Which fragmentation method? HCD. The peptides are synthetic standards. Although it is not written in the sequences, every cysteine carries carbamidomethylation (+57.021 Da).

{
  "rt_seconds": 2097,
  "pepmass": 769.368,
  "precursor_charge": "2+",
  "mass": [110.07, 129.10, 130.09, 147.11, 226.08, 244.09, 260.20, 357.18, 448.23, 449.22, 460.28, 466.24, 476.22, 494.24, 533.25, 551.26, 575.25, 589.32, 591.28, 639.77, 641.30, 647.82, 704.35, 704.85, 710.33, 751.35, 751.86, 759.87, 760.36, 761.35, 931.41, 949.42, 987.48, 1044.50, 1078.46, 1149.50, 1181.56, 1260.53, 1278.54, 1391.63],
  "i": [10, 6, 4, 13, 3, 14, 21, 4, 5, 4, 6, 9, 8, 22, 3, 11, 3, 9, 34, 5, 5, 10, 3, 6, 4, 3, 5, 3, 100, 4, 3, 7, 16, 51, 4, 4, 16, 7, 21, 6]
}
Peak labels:
760.36 p-H2O++
1044.50 y9+
591.28 y10++
494.24 b4+
260.20 y2+
1278.54 b11+
987.48 y8+
1181.56 y10+
244.09 b2+
147.11 y1+
551.26 b5+
647.82 y11++
110.07 H immonium
589.32 y5+
466.24 a4+
476.22 b4-H2O+
949.42 b8+
1260.53 b11-H2O+
1391.63 b12+
460.28 y4+
129.10 y1-H2O+
704.85 y12++
639.77 b11++
1078.46 b9+
1149.50 b10+
130.09 y1-NH3+
357.18 b3+
704.35 y6+
533.25 b5-H2O+
226.08 b2-H2O+
575.25 b10++
931.41 b8-H2O+
Hits:
1. ENIHGPWDEAEIK | 99%
Mods: none | Chemical formula: C68H100N18O23 | Theoretical neutral mass: 1536.7209 Da | Share of listed intensity explained: 93%